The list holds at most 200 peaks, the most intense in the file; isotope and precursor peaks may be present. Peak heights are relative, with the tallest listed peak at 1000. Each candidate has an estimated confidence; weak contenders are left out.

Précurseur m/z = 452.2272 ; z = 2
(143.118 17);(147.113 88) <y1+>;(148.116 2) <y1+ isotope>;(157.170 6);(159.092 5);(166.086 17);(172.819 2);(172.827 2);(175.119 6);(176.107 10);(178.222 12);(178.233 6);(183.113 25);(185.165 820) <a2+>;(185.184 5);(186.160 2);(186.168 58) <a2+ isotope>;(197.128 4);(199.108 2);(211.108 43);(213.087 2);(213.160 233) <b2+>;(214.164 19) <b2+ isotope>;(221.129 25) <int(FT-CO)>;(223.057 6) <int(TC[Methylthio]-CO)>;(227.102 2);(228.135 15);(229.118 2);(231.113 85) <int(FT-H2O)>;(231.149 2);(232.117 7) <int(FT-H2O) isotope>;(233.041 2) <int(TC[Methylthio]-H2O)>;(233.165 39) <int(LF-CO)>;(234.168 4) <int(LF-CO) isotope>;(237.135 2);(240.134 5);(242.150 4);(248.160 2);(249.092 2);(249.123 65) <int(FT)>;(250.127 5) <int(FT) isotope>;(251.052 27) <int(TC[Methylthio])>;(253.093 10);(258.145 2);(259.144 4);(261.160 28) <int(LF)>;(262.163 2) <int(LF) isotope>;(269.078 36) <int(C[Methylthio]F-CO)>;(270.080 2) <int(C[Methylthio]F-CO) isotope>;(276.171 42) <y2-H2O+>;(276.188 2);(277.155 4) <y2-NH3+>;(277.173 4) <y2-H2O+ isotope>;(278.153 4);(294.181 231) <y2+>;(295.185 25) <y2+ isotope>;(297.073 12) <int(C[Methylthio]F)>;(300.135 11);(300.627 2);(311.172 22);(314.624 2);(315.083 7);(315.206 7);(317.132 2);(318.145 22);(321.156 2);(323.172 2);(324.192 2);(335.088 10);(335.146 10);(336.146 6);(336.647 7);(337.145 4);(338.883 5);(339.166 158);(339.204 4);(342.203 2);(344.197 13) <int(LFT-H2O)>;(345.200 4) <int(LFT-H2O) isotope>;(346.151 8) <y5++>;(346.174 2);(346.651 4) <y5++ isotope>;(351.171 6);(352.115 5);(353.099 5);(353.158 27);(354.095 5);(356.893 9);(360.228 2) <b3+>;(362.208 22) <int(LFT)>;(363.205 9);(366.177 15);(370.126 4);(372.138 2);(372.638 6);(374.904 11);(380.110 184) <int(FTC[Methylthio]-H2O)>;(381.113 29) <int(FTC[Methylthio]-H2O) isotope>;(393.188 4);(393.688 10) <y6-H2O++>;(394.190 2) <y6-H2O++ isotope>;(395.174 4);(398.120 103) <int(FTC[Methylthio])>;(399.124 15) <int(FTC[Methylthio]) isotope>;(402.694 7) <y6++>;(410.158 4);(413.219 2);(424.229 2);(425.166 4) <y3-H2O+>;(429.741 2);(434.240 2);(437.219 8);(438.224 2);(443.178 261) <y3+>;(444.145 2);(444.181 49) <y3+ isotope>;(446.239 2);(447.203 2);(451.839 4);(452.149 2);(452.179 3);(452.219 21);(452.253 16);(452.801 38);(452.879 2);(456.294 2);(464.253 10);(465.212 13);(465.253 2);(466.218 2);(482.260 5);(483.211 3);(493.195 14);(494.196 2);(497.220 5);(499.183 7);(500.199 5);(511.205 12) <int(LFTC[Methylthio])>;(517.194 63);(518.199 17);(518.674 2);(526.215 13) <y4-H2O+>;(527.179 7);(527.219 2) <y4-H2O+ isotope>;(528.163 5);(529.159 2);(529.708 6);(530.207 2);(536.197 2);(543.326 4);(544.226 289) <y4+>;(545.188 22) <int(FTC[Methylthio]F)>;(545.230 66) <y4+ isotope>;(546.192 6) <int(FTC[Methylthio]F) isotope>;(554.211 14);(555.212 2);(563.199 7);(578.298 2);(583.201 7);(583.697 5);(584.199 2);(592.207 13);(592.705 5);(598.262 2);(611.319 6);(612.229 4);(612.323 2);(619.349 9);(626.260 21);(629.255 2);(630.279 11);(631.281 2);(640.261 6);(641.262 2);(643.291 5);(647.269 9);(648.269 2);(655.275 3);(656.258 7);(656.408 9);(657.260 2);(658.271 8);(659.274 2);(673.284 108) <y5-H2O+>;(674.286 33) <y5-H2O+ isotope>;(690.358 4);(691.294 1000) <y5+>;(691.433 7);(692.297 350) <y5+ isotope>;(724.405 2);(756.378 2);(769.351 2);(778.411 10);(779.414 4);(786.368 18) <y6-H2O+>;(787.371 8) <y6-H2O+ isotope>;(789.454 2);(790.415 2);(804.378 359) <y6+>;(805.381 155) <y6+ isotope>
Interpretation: VLFTC[Methylthio]FK 99%
PTMs: methylthio (MMTS) blocking on C5
Formula: C43H66N8O9S2
Theoretical neutral mass: 902.4394 Da
Precursor mass error: +0.5 ppm
Measured neutral mass: 902.440 Da

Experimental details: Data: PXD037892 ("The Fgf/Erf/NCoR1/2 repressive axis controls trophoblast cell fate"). The sample derives from Mus musculus. Sample details: strain: TSGFP trophoblast stem cell line; material: trophoblast stem cells; genotype: Tbl1x-3xFlag overexpression; treatment: PD0325901; dose: 3 µM; extract: anti-FLAG co-immunoprecipitation of nuclear extract, on-bead digest; method: Orbitrap Fusion Lumos. Enzyme: trypsin. Which fragmentation method? HCD.